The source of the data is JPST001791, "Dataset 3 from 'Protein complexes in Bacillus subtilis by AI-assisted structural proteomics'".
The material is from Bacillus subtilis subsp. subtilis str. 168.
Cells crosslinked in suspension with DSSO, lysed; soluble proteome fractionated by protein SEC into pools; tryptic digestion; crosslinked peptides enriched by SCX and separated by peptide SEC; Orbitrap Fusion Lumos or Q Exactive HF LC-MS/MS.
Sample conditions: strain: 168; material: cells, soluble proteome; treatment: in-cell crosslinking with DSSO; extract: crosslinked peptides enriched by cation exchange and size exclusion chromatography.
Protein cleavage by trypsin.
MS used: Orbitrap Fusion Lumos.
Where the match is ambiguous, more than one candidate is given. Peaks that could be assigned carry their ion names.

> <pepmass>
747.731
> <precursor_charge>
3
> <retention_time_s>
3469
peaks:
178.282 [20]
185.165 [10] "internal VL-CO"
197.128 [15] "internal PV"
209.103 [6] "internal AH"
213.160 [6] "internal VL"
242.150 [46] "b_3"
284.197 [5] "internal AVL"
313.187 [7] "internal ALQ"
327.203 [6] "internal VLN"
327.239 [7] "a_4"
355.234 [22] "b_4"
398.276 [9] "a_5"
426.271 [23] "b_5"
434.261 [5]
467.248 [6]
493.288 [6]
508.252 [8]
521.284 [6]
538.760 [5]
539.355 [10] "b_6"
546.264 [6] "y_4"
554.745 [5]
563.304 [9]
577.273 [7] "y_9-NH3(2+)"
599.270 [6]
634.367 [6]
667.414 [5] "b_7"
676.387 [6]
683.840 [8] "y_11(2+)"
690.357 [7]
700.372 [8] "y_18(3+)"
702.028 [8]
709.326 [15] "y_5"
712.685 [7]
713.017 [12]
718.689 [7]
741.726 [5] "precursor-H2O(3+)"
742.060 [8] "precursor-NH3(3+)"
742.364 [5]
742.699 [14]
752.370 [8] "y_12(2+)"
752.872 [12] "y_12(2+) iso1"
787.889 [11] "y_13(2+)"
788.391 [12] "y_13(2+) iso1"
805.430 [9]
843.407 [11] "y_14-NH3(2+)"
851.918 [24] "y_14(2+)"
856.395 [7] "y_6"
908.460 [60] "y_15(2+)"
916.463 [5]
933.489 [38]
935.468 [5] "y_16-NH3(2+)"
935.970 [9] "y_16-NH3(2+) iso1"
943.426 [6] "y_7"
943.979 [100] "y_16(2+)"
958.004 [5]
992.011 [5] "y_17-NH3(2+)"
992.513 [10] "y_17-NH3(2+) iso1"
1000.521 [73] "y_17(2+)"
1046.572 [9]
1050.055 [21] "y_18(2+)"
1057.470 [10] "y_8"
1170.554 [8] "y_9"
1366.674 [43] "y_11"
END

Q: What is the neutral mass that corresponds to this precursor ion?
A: A neutral mass of 2240.171 Da follows from (m/z − 1.00728) × 3.

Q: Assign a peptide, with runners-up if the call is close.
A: AAVLALQAHPVLNSFYQNER
Chance of being right: 0.99